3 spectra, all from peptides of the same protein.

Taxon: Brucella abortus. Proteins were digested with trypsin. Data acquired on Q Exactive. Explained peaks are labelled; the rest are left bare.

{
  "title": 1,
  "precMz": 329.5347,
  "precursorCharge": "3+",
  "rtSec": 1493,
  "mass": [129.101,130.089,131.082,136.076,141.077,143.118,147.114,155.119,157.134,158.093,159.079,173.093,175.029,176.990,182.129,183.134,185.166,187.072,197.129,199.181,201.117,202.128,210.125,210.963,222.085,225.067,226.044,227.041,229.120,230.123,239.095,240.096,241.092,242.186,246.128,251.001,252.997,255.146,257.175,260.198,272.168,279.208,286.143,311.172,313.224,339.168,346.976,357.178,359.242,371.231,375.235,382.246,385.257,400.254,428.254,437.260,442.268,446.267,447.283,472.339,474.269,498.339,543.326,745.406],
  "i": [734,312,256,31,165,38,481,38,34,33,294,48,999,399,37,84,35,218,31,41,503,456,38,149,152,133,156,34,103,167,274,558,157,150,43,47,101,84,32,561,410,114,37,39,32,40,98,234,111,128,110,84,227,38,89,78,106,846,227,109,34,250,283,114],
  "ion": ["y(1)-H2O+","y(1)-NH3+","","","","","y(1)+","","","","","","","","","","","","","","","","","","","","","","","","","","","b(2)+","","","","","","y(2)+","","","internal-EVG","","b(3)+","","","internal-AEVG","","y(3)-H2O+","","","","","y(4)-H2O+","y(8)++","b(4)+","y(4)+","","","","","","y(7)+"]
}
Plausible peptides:
1. LKAEVGELK (confidence 0.99)

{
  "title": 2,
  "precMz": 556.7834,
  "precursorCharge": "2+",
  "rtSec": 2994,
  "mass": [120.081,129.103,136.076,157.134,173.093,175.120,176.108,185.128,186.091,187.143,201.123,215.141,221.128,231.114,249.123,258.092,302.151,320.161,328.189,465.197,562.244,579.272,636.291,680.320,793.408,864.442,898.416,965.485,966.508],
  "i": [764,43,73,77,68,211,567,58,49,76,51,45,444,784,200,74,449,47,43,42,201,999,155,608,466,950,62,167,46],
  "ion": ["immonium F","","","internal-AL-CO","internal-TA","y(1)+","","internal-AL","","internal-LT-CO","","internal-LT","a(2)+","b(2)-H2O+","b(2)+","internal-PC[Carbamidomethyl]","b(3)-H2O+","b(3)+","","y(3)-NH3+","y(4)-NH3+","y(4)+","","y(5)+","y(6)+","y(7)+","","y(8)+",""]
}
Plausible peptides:
1. FTALTPC[Carbamidomethyl]FR (confidence 0.99)

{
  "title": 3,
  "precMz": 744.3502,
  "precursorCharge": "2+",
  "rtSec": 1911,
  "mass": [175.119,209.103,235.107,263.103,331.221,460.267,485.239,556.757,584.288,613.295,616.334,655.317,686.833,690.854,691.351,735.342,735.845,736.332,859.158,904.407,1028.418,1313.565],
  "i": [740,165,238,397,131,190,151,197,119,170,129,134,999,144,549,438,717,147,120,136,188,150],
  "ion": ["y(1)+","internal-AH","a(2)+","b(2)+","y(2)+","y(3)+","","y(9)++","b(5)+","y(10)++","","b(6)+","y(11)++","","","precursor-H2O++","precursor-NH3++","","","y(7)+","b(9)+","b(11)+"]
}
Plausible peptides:
1. DFLAHAEEDERR (confidence 0.99)

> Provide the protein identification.
Serine--tRNA ligase (serS, Q57DM2).

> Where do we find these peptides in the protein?
LKAEVGELK (73-81), DFLAHAEEDERR (82-93), FTALTPCFR (254-262).

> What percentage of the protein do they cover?
The protein has 427 residues and they cover 30 of them (7%).